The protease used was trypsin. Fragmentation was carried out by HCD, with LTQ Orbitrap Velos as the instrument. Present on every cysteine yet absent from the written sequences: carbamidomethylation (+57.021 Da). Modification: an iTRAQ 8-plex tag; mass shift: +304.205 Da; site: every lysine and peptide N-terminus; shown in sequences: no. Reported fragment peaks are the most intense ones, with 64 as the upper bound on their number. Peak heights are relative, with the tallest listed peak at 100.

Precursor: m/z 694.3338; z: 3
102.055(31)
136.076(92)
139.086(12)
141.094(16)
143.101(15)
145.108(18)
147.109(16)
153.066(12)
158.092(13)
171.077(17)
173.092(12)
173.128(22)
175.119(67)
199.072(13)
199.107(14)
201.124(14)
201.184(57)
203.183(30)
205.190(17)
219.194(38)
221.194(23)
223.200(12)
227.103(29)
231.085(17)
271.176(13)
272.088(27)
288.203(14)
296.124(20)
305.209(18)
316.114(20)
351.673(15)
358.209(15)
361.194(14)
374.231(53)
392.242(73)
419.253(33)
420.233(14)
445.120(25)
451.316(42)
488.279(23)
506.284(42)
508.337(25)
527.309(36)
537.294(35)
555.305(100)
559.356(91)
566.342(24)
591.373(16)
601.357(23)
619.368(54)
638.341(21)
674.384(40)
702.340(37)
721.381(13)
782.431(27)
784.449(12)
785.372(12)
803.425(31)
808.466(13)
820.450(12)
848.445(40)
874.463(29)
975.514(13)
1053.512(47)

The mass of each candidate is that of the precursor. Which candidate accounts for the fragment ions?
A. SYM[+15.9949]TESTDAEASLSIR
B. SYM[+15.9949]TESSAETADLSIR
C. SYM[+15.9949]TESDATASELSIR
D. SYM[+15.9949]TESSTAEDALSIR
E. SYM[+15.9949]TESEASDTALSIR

Choice D, SYM[+15.9949]TESSTAEDALSIR.

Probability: 90%
Explained peaks: Imm-E (102.055) | Imm-Y (136.076) | y1-17 (158.092) | y1 (175.119) | y2-17 (271.176) | y2 (288.203) | whole tag (305.209) | internal AED (316.114) | y3-17 (358.209) | b1 (392.242) | a2 (527.309) | b2-18 (537.294) | b2 (555.305) | y5 (559.356) | b3-64 (638.341) | y6 (674.384) | b3 (702.340) | y7 (803.425) | y8 (874.463) | y9 (975.514)